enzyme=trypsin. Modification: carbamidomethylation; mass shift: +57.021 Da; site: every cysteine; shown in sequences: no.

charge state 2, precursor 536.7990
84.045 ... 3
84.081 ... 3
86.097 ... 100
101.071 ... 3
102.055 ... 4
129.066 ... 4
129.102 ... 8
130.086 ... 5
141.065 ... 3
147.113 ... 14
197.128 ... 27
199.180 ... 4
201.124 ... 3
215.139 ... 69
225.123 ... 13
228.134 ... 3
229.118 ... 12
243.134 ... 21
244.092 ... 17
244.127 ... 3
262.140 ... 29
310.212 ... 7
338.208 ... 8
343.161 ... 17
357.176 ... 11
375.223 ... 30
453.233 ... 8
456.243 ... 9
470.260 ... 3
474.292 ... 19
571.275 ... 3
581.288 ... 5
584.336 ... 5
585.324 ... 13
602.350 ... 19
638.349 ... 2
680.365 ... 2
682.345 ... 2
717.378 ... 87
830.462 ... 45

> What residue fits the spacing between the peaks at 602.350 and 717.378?
The gap comes to 115.028. The residue that fits is aspartate (D), residue mass 115.027.

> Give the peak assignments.
immonium E-H2O (84.045), immonium K-NH3 (84.081), immonium L/I (86.097), immonium Q (101.071), a1 (102.055), y1-H2O (129.102), y1-NH3 (130.086), y1 (147.113), internal-ID-CO (201.124), a2 (215.139), b2-H2O (225.123), internal-QV (228.134), internal-ID (229.118), b2 (243.134), internal-DQ (244.092), y2-H2O (244.127), y2 (262.140), b3-H2O (338.208), internal-DQV (343.161), internal-IDQ (357.176), y3 (375.223), b4-H2O (453.233), internal-IDQV (456.243), internal-LIDQ (470.260), y4 (474.292), b5-H2O (581.288), y5-H2O (584.336), y5-NH3 (585.324), y5 (602.350), b6-H2O (680.365), y6 (717.378), y7 (830.462)

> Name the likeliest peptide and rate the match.
ELIDQVLDK [high, 99%]